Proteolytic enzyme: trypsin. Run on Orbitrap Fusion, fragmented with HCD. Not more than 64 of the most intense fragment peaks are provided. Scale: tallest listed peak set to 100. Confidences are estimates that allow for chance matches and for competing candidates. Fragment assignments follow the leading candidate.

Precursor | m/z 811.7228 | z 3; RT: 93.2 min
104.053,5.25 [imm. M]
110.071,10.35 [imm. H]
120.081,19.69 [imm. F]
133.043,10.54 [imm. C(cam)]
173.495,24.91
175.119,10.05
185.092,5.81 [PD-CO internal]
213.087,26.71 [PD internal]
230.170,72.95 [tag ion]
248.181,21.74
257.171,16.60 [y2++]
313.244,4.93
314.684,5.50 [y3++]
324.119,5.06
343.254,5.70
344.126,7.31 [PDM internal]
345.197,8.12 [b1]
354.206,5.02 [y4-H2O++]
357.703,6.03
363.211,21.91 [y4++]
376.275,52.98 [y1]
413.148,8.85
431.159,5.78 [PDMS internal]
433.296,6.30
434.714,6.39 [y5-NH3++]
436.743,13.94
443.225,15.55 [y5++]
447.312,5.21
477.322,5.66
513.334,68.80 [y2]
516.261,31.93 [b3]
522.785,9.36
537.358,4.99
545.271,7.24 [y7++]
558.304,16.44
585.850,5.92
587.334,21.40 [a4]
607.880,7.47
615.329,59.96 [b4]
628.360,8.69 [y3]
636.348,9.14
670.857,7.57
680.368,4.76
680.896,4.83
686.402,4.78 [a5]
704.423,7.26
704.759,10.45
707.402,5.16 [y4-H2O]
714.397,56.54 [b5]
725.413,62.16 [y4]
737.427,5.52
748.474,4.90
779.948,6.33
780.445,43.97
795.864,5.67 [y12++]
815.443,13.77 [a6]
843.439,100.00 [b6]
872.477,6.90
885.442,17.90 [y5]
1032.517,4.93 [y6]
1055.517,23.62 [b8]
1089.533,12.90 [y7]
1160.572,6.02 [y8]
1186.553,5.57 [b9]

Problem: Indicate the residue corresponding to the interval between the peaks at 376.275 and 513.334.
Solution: Between the peaks lies a gap of 137.059, matching histidine (H), for which the residue mass is 137.059.

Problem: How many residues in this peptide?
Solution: Residue count: 18.

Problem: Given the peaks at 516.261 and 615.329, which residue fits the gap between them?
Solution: A gap of 99.068 fits valine (V), residue mass 99.068.

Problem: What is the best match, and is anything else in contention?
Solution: [TMT6plex]-DGNVVEPDMSAGFC[Carbamidomethyl]PDHK[TMT6plex]
Probability: 0.99

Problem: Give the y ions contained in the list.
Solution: y1, y2, y3, y4, y5, y6, y7, y8 and y12.

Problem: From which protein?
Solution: Ryanodine receptor 2 (A0A4X1UPM2), residues 2449 to 2466; the same sequence is also encoded elsewhere (other genes: 7).